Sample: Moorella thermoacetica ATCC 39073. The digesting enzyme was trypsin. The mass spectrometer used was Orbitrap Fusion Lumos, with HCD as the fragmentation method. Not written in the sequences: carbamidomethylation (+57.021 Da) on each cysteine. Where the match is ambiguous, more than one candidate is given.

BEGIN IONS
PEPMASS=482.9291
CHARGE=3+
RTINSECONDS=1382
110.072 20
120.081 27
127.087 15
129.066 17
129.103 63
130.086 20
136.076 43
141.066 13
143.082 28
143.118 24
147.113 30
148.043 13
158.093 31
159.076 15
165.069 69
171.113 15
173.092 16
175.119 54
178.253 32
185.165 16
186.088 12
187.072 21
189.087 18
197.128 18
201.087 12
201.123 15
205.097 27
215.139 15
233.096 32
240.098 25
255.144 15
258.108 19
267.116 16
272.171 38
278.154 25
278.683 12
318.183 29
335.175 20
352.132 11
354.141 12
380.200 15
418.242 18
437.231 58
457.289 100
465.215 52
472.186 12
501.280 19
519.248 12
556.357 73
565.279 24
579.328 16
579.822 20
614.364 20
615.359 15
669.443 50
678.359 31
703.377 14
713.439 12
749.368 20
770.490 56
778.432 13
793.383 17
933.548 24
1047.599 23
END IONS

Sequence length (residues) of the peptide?
Peptide length = 13 residues.

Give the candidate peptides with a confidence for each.
AAEQNYTLVGKPR
How sure: almost certain, 99%

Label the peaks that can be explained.
  136.076 immonium Y
  143.082 b2
  158.093 y1-17
  175.119 y1
  255.144 y2-17
  272.171 y2
  278.683 y5^2
  457.289 y4
  556.357 y5
  579.328 y10-18^2
  579.822 y10-17^2
  669.443 y6
  770.490 y7
  933.548 y8
  1047.599 y9